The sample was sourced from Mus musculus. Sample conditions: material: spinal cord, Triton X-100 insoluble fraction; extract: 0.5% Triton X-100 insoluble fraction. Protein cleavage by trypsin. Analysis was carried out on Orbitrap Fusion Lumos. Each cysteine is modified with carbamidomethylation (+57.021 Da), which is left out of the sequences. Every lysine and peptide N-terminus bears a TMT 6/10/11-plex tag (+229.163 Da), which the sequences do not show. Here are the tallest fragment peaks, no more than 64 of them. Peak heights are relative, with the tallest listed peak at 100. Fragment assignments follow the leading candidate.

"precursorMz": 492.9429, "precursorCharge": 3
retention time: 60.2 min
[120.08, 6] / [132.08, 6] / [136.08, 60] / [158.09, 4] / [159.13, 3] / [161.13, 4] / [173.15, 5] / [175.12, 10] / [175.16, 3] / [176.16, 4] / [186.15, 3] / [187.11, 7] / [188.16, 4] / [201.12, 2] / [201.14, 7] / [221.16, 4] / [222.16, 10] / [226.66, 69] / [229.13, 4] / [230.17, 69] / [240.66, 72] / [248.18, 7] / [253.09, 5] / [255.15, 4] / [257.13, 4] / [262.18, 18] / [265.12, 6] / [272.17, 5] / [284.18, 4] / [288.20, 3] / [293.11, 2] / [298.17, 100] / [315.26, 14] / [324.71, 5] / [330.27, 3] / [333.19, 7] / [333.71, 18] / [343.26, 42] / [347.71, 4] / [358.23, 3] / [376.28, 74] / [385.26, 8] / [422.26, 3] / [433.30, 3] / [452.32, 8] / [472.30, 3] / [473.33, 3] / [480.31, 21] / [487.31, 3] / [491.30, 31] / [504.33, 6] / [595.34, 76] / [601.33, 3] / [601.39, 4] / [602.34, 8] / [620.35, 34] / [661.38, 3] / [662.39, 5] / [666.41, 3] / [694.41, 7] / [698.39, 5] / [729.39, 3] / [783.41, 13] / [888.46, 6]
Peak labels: y1 376.28 | y2 491.30 | y3 620.35 | y4 783.41 | b1 343.26 | b2 480.31 | b2^2 240.66 | b3 595.34 | b3^2 298.17 | b4 694.41 | b4^2 347.71 | y3-H2O 602.34 | a1 315.26 | a2 452.32 | a4 666.41 | int(HD) 253.09 | int(YE-CO) 265.12 | int(YE) 293.11 | immonium Y 136.08 | cleaved tag 230.17
Proposed sequence: LHDVYEN(deam)K, probability 99%
Formula: C61[13C]8H107N13[15N]2O20
Monoisotopic mass: 1475.8026 Da
Error: +2.9 ppm
Matched intensity: 69%
Backbone bonds with an ion: 7 of 7
Stretches of unproven order: none